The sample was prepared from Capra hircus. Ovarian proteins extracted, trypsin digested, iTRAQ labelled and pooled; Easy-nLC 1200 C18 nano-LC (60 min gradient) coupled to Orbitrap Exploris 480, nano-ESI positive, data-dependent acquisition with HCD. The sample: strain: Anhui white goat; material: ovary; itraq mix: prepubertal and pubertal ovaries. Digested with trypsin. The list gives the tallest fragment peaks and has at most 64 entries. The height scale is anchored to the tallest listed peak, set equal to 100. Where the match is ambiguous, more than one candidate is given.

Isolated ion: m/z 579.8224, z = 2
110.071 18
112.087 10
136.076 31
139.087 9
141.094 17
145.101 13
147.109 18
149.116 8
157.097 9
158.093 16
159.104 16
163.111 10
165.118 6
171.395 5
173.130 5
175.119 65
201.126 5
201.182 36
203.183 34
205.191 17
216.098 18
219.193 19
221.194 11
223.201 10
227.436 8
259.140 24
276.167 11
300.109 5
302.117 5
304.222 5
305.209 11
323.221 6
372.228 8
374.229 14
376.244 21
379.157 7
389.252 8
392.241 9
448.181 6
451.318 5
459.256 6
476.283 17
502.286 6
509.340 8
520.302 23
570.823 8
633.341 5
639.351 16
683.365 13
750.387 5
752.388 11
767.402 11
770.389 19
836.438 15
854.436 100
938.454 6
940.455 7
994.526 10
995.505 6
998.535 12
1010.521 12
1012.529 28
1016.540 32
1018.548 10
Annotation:
ion	m/z
y1 +R	175.119
y2 +T	276.167
y3 +L	389.252
y4 +S	476.283
y5 +Y	639.351
y6 +Q	767.402
b1 +[+304.2054]-S	392.241
b2 +Q	520.302
b3 +Y	683.365
b4 +S	770.389
y1-NH3	158.093
y2-NH3	259.140
y3-NH3	372.228
y4-NH3	459.256
y6-NH3	750.387
b2-H2O	502.286
b4-H2O	752.388
p-H2O(2+)	570.823
imm. R-NH3	112.087
imm. Y	136.076
Proposed sequence: [+304.2054]-SQYSLTR, probability 99%
Modifications: an iTRAQ 8-plex tag on the N-terminus | Formula: C43[13C]7H83N14[15N]O16 | Monoisotopic mass: 1157.6347 Da | Error: -3.9 ppm | Explained intensity: 34% | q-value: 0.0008 | Measured neutral mass: 1157.630 Da | Residues whose order the peaks leave open: none